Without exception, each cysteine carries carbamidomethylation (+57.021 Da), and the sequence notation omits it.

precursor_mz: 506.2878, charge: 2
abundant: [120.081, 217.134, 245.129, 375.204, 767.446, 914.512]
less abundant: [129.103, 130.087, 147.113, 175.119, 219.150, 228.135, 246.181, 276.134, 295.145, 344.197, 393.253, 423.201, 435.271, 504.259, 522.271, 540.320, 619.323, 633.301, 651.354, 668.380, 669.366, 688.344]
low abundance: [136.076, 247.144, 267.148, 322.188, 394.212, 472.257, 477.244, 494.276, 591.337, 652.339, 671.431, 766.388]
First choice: PFVQFFVK (very high)
Molecular formula: C53H74N10O10
Theoretical neutral mass: 1010.5589 Da
Precursor error: +2.1 ppm
Intensity explained: 84%
Bonds covered: 7 of 7
Source protein: DENN domain-containing protein 2D (DENND2D, Q9H6A0)
Protein positions: 378-385
Organism: Homo sapiens
Precursor neutral mass: 1010.561 Da
Order taken from the database: none
Matched peaks: 120.081 Imm-F, 129.103 y1-H2O, 130.087 y1-NH3, 147.113 y1, 217.134 a2, 219.150 FV-CO internal, 228.135 VQ internal, 245.129 b2, 246.181 y2, 247.144 FV internal, 267.148 FF-CO internal, 276.134 QF internal, 295.145 FF internal, 344.197 b3, 375.204 FVQ internal, 393.253 y3, 394.212 FFV internal, 423.201 QFF internal, 472.257 b4, 522.271 FVQF internal, 540.320 y4, 619.323 b5, 651.354 y5-NH3, 668.380 y5, 766.388 b6, 767.446 y6, 914.512 y7

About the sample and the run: organism=Homo sapiens. The peptide ions were fragmented by HCD.